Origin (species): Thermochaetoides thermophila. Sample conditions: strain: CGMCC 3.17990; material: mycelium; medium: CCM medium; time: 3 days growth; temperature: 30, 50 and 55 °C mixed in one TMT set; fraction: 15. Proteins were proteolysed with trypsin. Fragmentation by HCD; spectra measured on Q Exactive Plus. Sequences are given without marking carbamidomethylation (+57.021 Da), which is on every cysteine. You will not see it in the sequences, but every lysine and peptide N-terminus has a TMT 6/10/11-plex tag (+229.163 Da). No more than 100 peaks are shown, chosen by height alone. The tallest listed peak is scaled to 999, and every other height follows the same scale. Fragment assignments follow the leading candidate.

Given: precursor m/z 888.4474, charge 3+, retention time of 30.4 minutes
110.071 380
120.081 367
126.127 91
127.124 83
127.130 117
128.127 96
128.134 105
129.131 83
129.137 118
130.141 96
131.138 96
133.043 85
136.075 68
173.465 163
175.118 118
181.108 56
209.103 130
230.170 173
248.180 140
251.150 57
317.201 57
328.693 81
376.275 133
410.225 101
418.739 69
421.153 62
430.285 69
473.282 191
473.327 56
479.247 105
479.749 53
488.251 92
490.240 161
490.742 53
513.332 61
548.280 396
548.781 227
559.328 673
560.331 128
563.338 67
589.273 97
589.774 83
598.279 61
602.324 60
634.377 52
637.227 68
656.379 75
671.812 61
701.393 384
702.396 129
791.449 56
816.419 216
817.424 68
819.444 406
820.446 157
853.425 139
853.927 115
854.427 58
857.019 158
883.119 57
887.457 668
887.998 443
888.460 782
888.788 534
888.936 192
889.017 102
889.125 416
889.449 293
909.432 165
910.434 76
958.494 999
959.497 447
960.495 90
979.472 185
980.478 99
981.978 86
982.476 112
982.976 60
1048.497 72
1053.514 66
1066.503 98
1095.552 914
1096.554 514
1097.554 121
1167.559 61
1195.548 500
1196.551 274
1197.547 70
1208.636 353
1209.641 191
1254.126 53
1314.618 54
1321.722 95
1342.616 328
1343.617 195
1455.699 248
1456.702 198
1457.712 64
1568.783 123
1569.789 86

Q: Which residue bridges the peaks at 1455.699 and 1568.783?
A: Here the gap is 113.084, a match for leucine or isoleucine (L/I) with its residue mass of 113.084.

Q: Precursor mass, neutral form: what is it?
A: Taking the proton mass 1.00728 off the m/z and then multiplying by 3 gives 2662.320 Da.

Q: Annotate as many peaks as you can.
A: 175.12 y1, 473.28 y4, 602.32 y5, 701.39 y6, 816.42 y7, 958.49 y9, 1095.55 y10, 548.28 y10^2+, 1208.64 y11, 1321.72 y12, 317.20 b1, 430.29 b2, 559.33 b3, 656.38 b4, 819.44 b5, 979.47 b6, 1066.50 b7, 1195.55 b8, 1342.62 b9, 1455.70 b10, 1568.78 b11, 853.43 b12^2+, 981.98 b15^2+, 1048.50 b7-H2O, 791.45 a5, 1167.56 a8, 1314.62 a9, 181.11 internal HA-CO, 209.10 internal HA, 251.15 internal IH, 421.15 internal PYC, 637.23 internal PYCSE, 110.07 imm H, 120.08 imm F, 133.04 imm C(cam), 136.08 imm Y, 230.17 cleaved tag, 126.13 reporter ion, 127.12 reporter ion, 127.13 reporter ion, 128.13 reporter ion, 128.13 reporter ion, 129.13 reporter ion, 129.14 reporter ion, 130.14 reporter ion, 131.14 reporter ion, 548.78 y10^2+ isotope, 560.33 b3 isotope, 702.40 y6 isotope, 817.42 y7 isotope, 820.45 b5 isotope, 853.93 b12^2+ isotope, 854.43 b12^2+ 2nd isotope, 959.50 y9 isotope, 960.50 y9 2nd isotope, 980.48 b6 isotope, 982.48 b15^2+ isotope, 982.98 b15^2+ 2nd isotope, 1096.55 y10 isotope, 1097.55 y10 2nd isotope, 1196.55 b8 isotope, 1197.55 b8 2nd isotope, 1209.64 y11 isotope, 1343.62 b9 isotope, 1456.70 b10 isotope, 1457.71 b10 2nd isotope, 1569.79 b11 isotope

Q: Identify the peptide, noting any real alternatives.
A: SLEPYCSEFLIHAADVEGLQR (confident)

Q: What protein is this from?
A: 1-(5-phosphoribosyl)-5-[(5-phosphoribosylamino)methylideneamino] imidazole-4-carboxamide isomerase (CTHT_0024590, G0S5F2, Chaetomium thermophilum), residues 172 to 192.